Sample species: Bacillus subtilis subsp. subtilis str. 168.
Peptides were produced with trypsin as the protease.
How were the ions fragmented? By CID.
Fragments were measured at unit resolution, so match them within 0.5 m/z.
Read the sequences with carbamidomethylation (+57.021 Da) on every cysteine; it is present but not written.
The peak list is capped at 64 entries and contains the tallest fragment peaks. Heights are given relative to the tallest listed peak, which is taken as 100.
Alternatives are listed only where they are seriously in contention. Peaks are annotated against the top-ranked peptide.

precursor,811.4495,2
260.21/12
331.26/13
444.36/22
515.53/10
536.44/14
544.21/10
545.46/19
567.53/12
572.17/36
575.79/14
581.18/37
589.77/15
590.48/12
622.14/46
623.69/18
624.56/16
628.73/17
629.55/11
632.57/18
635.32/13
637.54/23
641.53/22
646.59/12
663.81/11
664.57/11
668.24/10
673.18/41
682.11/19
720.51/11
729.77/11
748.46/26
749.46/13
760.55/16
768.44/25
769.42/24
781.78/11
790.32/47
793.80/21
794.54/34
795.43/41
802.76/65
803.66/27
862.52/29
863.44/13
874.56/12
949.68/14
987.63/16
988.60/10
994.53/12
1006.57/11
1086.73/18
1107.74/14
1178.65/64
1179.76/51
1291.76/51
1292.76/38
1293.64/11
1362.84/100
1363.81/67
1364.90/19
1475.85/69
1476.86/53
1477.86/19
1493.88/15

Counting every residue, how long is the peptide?
The peptide has 15 residues.

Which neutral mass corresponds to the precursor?
In daltons, 1620.884, from (m/z − 1.00728) × 2.

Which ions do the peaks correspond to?
260.21	y2 +LK
331.26	y3 +A
444.36	y4 +L
515.53	y5 +A
760.55	y8 +STG
874.56	y9 +N
987.63	y10 +L
1086.73	y11 +V
622.14	y12^2 +R
536.44	b4
635.32	b5 +V
748.46	b6 +L
862.52	b7 +N
1107.74	b10 +STG
1178.65	b11 +A
1291.76	b12 +L
646.59	b12^2
1362.84	b13 +A
682.11	b13^2
1475.85	b14 +L
720.51	a6
802.76	parent-H2O^2
749.46	b6 isotope
863.44	b7 isotope
988.60	y10 isotope
1179.76	b11 isotope
1292.76	b12 isotope
1363.81	b13 isotope
1476.86	b14 isotope

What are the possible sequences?
YSERVLNSTGALALK
Probability correct: 0.99
Lower-ranked matches: nothing close

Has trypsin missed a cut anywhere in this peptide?
The enzyme failed to cut after R4, giving a count of 1.

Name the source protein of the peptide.
Dihydrolipoyl dehydrogenase (pdhD, P21880), residues 159 to 173.